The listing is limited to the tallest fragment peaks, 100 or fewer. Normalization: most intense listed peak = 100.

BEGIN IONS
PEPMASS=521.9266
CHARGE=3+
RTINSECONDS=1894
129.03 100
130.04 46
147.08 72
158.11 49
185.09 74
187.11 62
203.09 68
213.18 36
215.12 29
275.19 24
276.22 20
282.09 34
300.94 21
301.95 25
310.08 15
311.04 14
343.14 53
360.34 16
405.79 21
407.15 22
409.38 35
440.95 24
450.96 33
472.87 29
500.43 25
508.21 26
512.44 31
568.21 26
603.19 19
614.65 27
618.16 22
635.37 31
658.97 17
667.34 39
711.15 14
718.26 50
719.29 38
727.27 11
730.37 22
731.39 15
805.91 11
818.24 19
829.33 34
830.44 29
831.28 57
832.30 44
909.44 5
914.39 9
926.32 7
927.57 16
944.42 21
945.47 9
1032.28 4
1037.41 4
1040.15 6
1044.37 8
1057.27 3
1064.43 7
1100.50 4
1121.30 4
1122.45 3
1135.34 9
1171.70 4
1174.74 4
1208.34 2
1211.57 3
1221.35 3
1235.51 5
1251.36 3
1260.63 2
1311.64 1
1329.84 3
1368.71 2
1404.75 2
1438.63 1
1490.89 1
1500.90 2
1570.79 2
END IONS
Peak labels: 147.08 [y1], 927.57 [y7], 1064.43 [y8], 1135.34 [y9], 568.21 [y9^2], 618.16 [y10^2], 667.34 [y11^2], 215.12 [b4^2], 500.43 [b5], 440.95 [b8^2], 129.03 [y1-18], 909.44 [y7-18], 213.18 [b2-18], 310.08 [b6-18^2], 203.09 [a2]
Possible peptides:
1. MVVVAHENYLNM(ox)K, 98%
Mods: oxidation on M12; Molecular formula: C68H110N18O20S2; Calculated mass: 1562.7585 Da; Error: -0.4 ppm; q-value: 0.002; Source protein: TRPM8 channel-associated factor homolog (LOC108711268, A0A1L8GZZ1); Position in protein: 58-70; Taxon: Xenopus laevis

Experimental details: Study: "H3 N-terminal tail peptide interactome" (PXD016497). The analysed material came from Xenopus laevis. Conditions of this sample: material: egg extract; extract: biotinylated H3.3 N-terminal tail peptide pull-down, streptavidin beads. For digestion, trypsin was used. Mass spectrometer Orbitrap Fusion, fragmentation HCD. Fragment m/z values are accurate only to about 0.5.